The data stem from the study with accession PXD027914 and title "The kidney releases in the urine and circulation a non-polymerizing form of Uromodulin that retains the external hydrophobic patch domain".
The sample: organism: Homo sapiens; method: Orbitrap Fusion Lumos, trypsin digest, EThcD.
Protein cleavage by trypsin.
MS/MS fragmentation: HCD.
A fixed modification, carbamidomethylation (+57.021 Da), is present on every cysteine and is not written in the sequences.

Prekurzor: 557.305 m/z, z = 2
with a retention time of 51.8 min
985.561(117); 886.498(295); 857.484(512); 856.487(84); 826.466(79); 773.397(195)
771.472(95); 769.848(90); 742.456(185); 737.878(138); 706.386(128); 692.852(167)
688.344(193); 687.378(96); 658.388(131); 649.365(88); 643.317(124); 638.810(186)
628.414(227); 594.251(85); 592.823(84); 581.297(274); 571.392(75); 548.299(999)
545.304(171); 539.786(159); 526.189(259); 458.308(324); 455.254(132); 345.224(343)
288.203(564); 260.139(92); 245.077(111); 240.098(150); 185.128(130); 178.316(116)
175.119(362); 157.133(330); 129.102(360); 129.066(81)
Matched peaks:
y1+	175.119
y2+	288.203
y3+	345.224
y4+	458.308
y5+	571.392
y6+	628.414
y7+	742.456
y8+	857.484
b2-NH3+	240.098
b5-NH3+	526.189
parent-H2O++	548.299
Suggested sequence: QQDNGLLGIR
P(correct): 0.99
Modified residues: none
Chemical formula: C46H80N16O16
Explained intensity: 48%
Bonds covered: 8 of 9
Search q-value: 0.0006